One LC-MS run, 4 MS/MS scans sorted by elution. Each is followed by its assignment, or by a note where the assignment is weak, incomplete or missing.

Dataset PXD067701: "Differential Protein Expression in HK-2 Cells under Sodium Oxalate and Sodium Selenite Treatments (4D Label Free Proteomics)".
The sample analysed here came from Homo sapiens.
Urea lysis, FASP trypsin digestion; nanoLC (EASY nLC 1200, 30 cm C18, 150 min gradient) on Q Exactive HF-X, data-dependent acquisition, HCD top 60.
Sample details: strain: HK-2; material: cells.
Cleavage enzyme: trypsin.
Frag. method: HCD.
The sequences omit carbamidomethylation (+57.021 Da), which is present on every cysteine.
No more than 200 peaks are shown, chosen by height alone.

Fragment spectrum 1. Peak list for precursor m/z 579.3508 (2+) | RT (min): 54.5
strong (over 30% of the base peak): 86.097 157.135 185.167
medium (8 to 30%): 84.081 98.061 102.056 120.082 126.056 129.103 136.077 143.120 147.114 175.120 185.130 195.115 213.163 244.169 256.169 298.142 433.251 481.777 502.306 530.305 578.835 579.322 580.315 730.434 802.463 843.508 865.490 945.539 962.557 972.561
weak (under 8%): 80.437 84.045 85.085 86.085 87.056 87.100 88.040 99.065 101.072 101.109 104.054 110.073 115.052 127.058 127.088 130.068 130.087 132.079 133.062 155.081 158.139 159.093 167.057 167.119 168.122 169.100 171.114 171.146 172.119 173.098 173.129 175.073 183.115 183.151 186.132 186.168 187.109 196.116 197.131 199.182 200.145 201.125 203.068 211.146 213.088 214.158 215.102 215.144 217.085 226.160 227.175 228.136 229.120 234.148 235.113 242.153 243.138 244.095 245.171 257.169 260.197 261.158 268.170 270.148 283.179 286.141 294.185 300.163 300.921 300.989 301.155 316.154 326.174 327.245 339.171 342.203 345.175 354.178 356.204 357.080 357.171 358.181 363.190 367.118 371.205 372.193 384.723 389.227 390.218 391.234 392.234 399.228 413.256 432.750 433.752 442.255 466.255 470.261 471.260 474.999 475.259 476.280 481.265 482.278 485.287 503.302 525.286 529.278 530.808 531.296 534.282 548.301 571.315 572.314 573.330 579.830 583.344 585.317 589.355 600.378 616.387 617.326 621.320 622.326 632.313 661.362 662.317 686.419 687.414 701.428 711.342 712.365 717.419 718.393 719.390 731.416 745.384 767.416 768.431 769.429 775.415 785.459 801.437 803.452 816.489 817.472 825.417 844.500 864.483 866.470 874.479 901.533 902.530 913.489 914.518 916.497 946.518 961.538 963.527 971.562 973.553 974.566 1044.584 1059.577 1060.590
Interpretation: LVEVQLLESK, probability 0.99
Modified residues: none; Error: +14.4 ppm; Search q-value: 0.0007; Source protein: 26S proteasome non-ATPase regulatory subunit 11 (PSMD11, O00231); Protein's organism: Homo sapiens
What each peak is:
y1: 147.114
y2: 234.148
y3: 363.190
y4: 476.280
y5: 589.355
y6: 717.419
y7: 816.489
y8: 945.539
y9: 1044.584
b2: 213.163
b3: 342.203
y1-H2O: 129.103
y1-NH3: 130.087
y3-H2O: 345.175
a2: 185.167
E-H2O immonium: 84.045
K-NH3 immonium: 84.081
L/I immonium: 86.097
Q immonium: 101.072
K immonium: 101.109
E immonium: 102.056
K-NH3 immonium 13C: 85.085
L/I immonium 13C: 87.100
a2 13C: 186.168

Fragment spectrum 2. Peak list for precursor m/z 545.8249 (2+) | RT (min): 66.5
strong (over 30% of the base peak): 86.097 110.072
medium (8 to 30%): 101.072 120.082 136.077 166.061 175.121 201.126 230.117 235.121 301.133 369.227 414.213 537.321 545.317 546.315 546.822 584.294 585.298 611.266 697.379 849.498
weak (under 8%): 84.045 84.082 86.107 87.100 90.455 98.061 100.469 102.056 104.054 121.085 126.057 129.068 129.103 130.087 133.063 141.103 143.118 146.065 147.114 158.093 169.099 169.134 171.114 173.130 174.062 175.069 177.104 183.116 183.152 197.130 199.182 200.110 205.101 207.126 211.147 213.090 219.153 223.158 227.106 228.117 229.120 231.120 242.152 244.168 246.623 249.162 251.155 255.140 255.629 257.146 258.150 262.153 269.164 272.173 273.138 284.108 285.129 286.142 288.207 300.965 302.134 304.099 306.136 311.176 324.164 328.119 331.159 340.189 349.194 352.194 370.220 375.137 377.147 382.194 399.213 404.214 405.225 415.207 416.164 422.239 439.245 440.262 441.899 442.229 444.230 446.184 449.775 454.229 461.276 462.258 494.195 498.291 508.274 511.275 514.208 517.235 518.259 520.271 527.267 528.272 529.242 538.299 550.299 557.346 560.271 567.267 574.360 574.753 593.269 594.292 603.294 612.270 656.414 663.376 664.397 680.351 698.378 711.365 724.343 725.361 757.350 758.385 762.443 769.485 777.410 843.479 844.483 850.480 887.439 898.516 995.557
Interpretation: GALSVLQQFK, probability 0.50; or something else, probability 0.50
What each peak is:
y1: 147.114
y3: 422.239
y4: 550.299
y5: 663.376
y6: 762.443
y7: 849.498
b2: 129.068
b3: 242.152
y1-H2O: 129.103
y1-NH3: 130.087
b4-H2O: 311.176
a2: 101.072
Q-NH3 immonium: 84.045
K-NH3 immonium: 84.082
L/I immonium: 86.097
F immonium: 120.082
L/I immonium 13C: 87.100
F immonium 13C: 121.085

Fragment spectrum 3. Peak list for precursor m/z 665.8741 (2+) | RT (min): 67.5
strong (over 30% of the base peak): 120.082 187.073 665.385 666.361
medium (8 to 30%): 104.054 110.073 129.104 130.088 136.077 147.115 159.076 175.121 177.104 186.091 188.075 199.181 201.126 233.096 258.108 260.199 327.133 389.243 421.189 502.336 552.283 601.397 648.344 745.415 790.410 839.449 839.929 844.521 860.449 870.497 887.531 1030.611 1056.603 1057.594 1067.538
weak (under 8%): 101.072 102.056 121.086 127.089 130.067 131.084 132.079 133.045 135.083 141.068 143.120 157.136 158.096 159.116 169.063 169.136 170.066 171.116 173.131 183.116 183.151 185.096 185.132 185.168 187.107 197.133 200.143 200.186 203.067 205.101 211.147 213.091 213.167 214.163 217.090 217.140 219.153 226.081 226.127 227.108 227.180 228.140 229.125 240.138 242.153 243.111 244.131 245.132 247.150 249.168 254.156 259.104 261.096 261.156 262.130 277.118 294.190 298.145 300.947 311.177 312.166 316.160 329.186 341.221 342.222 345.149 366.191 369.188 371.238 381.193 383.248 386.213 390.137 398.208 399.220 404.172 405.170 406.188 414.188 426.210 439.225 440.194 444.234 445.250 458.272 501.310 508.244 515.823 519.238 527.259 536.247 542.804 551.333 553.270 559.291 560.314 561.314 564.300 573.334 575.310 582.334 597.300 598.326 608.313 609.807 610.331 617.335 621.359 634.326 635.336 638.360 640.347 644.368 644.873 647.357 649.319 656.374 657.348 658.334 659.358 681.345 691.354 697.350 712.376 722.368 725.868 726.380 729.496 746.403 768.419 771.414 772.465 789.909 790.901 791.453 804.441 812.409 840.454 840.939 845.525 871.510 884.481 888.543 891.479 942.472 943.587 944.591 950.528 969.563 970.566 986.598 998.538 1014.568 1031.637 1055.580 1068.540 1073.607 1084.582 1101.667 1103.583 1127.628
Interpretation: DAASVDK[Carbamyl]VLELK, probability 0.90
Modified residues: carbamylation on K7; Error: +14.8 ppm; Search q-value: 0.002; Source protein: Heterogeneous nuclear ribonucleoprotein D-like (HNRNPDL, O14979); Protein's organism: Homo sapiens
What each peak is:
y1: 147.115
y2: 260.199
y3: 389.243
y5: 601.397
y7: 887.531
y8: 986.598
b2: 187.073
b3: 258.108
b4: 345.149
y1-H2O: 129.104
y1-NH3: 130.088
y3-H2O: 371.238
y7-NH3: 870.497
y8-NH3: 969.563
y9-NH3: 1056.603
y10-NH3: 1127.628
b2-H2O: 169.063
b4-H2O: 327.133
a2: 159.076
int AASV: 329.186
E immonium: 102.056
b2 13C: 188.075
y7 13C: 888.543
y8-NH3 13C: 970.566

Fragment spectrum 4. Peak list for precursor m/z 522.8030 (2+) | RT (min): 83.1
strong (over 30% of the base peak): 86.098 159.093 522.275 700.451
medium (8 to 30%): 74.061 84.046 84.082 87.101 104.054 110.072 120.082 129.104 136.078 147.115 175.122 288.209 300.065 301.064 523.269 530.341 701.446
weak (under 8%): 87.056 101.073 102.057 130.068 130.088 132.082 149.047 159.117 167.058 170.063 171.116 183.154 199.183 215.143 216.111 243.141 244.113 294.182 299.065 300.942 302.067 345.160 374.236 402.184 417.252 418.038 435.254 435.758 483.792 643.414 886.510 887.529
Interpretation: TGWGILEIR, probability 0.90
Modified residues: none; Error: +14.4 ppm; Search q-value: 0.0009; Source protein: Phospholipase B-like 1 (PLBD1, Q6P4A8); Protein's organism: Homo sapiens
What each peak is:
y1: 175.122
y2: 288.209
y3: 417.252
y4: 530.341
y5: 643.414
y6: 700.451
y7: 886.510
b3: 345.160
b4: 402.184
y7-NH3^2+: 435.254
a1: 74.061
int GI: 171.116
int GW: 244.113
E-H2O immonium: 84.046
L/I immonium: 86.098
E immonium: 102.057
W immonium: 159.093
L/I immonium 13C: 87.101
y7-NH3^2+ 13C: 435.758